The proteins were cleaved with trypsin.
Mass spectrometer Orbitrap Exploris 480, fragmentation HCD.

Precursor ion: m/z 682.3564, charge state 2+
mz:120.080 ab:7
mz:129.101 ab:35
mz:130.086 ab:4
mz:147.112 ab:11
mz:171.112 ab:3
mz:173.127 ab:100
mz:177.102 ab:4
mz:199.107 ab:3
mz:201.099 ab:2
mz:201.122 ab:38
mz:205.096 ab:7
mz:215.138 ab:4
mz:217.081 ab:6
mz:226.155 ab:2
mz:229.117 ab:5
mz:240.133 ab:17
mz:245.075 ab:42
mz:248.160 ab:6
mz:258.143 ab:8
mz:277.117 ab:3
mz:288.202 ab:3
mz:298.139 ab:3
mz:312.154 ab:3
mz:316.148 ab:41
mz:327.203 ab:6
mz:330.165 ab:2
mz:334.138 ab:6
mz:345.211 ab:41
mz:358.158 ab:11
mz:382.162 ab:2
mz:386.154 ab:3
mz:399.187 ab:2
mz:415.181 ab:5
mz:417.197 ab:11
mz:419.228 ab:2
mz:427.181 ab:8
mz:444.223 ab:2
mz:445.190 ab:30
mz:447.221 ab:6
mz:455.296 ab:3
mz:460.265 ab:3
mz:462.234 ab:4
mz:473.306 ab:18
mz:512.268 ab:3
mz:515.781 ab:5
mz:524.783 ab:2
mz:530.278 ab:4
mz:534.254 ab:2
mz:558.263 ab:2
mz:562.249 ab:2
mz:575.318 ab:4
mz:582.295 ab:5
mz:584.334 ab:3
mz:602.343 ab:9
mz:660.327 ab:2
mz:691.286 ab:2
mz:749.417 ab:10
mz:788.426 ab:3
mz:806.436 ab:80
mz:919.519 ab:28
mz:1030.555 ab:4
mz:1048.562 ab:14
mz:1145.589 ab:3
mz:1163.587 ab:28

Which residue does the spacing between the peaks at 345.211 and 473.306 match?
They sit 128.095 apart, and that matches lysine (K) (residue mass 128.095).

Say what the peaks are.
{"y1": 147.112, "y2": 248.160, "y3": 345.211, "y4": 473.306, "y5": 602.343, "y6": 749.417, "y7": 806.436, "y8": 919.519, "y8^2+": 460.265, "y9": 1048.562, "y9^2+": 524.783, "y10": 1163.587, "y10^2+": 582.295, "b2": 201.122, "b3": 316.148, "b4": 445.190, "y1-18": 129.101, "y1-17": 130.086, "y3-18": 327.203, "y4-18": 455.296, "y5-18": 584.334, "y7-18": 788.426, "y9-18": 1030.555, "y9-18^2+": 515.781, "b3-18": 298.139, "b4-18": 427.181, "a2": 173.127, "a4": 417.197, "int IG": 171.112, "int GF-28": 177.102, "int PT": 199.107, "int GF": 205.096, "int DE-28": 217.081, "int KP": 226.155, "int LD": 229.117, "int EK-18": 240.133, "int DE": 245.075, "int EK": 258.143, "int FE": 277.117, "int GFE": 334.138, "int LDE": 358.158, "int DEIG": 415.181, "int EIGF": 447.221, "int GFEK": 462.234, "imm F": 120.080}

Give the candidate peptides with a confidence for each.
#1 SLDEIGFEKPTK | confident

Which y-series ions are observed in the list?
y1, y2, y3, y4, y5, y6, y7, y8, y9 and y10.

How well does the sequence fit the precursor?
The calculated m/z equals 682.3588; accordingly, the error equals -3.6 ppm.